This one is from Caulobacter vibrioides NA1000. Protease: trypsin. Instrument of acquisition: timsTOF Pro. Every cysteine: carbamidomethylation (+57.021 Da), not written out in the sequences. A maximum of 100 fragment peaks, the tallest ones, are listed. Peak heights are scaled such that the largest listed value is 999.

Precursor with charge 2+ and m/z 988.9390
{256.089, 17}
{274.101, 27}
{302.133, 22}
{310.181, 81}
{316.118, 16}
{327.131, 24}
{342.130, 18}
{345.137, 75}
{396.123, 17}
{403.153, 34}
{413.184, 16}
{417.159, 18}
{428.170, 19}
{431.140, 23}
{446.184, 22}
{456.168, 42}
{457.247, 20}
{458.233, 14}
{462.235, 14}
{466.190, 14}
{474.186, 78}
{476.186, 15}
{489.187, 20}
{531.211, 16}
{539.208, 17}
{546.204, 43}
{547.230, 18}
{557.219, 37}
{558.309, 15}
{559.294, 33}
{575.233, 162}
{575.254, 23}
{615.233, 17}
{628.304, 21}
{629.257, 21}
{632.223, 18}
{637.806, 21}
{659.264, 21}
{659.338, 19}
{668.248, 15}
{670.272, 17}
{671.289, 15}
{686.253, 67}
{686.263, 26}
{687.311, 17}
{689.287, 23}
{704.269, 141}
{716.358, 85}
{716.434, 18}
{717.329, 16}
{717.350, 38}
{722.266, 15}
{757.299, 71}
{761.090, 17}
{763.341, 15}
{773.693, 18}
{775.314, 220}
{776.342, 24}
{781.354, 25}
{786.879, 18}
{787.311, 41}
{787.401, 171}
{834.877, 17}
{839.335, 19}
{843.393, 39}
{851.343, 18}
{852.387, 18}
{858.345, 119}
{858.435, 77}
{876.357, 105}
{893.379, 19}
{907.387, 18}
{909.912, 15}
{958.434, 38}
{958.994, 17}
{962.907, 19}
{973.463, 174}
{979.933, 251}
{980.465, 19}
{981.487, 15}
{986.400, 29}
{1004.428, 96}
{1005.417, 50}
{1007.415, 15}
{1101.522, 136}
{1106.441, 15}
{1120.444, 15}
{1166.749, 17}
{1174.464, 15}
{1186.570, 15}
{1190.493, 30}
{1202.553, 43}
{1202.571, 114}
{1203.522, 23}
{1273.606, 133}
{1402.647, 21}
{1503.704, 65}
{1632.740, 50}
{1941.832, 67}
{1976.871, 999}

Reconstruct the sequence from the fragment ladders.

A precursor at m/z 988.9390 with charge 2+ means a neutral mass of 1975.863 Da.

y ladder as read from the C-terminus, with water plus a proton (19.018) as the base:
y2 310.181: +291.163 = a gap (could be K + Y, in either order)
y3 457.247: +147.066 = F
y5 659.338: +202.091 = a gap (could be A + M, or T + T, in either order)
y6 716.358: +57.020 = G
y7 787.401: +71.043 = A
y8 858.435: +71.034 = A
y9 973.463: +115.028 = perhaps D
y10 1101.522: +128.059 = Q
y11 1202.571: +101.049 = T
y12 1273.606: +71.035 = A
y13 1402.647: +129.041 = E
y14 1503.704: +101.057 = T
y15 1632.740: +129.036 = E
From the last y ion to the whole peptide (MH+): 344.13 = residues not identified by this step

Starting from a proton (1.007), the b series reads from the N-terminus:
b ion 274.101: +273.094 = a gap (could be S + W, in either order)
b ion 345.137: +71.036 = A
b ion 474.186: +129.049 = E
b ion 575.233: +101.047 = T
b ion 704.269: +129.036 = E
b ion 775.314: +71.045 = A
b ion 876.357: +101.043 = T
b ion 1004.428: +128.071 = Q
b ion 1190.493: +186.065 = a gap (could be W, or A + D, or E + G, in either order)

What the steps support is [273.094]AETEATQ[115.028]AAG[202.091]F[291.163]; they leave the rest open.

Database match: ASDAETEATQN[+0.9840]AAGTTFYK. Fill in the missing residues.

Gap 273.094 -> ASD (273.096)
Gap 115.028 -> N[+0.9840] (115.027)
Gap 202.091 -> TT (202.095)
Gap 291.163 -> YK (291.158)
Its calculated mass is 1975.865 Da, and the precursor gives 1975.863.

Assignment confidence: 0.98
Peaks accounted for: 310.181 y2; 457.247 y3; 659.338 y5; 716.358 y6; 787.401 y7; 858.435 y8; 973.463 y9; 1101.522 y10; 1202.571 y11; 1273.606 y12; 1402.647 y13; 1503.704 y14; 1632.740 y15; 852.387 y16²⁺; 909.912 y17²⁺; 274.101 b3; 345.137 b4; 474.186 b5; 575.233 b6; 704.269 b7; 775.314 b8; 876.357 b9; 1004.428 b10; 1190.493 b12; 628.304 y12-H2O²⁺; 843.393 y16-H2O²⁺; 256.089 b3-H2O; 327.131 b4-H2O; 456.168 b5-H2O; 557.219 b6-H2O; 686.263 b7-H2O; 757.299 b8-H2O; 858.345 b9-H2O; 986.400 b10-H2O; 979.933 p-H2O²⁺; 1976.871 p; 302.133 AET internal; 417.159 DAET internal